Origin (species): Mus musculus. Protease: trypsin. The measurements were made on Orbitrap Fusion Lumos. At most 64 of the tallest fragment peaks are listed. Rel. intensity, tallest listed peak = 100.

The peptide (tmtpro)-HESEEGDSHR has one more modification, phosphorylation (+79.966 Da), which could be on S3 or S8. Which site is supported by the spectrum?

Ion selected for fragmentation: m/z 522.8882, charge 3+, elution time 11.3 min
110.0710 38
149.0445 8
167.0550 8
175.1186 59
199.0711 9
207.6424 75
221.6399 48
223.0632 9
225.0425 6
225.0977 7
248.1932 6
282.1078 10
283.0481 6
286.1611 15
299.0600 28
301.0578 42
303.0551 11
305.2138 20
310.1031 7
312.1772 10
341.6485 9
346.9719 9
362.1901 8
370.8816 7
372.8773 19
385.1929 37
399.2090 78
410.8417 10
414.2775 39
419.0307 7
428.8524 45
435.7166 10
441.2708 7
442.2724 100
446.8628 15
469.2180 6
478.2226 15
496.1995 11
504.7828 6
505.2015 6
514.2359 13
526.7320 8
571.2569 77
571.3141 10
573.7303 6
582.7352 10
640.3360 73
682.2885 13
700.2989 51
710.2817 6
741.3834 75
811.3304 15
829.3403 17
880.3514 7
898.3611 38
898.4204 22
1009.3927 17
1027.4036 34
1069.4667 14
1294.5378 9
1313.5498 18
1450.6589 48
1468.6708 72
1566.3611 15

ion(s): y3 at 399.2090, y5 at 571.2569 and y6 at 700.2989 | fits: S3 | does not fit: S8. site: S3 | peptide: (tmtpro)-HES(ph)EEGDSHR.

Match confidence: 0.99
Interpreted peaks: 442.2724 [b1]; 399.2090 [y3]; 571.2569 [y5]; 640.3360 [b3-98]; 175.1186 [y1]; 700.2989 [y6]; 221.6399 [b1^2+]; 414.2775 [a1]; 898.3611 [y8-98]; 110.0710 [immonium H]; 385.1929 [b4-98^2+]; 1027.4036 [y9-98]; 898.4204 [b5-98]; 305.2138 [tag ion]; 829.3403 [y7]; 286.1611 [b2^2+]; 478.2226 [b6-98^2+]; 811.3304 [y7-18]; 682.2885 [y6-18]; 514.2359 [y4]; 312.1772 [y2]; 571.3141 [b2]; 341.6485 [y6-18^2+]; 225.0977 [internal SH]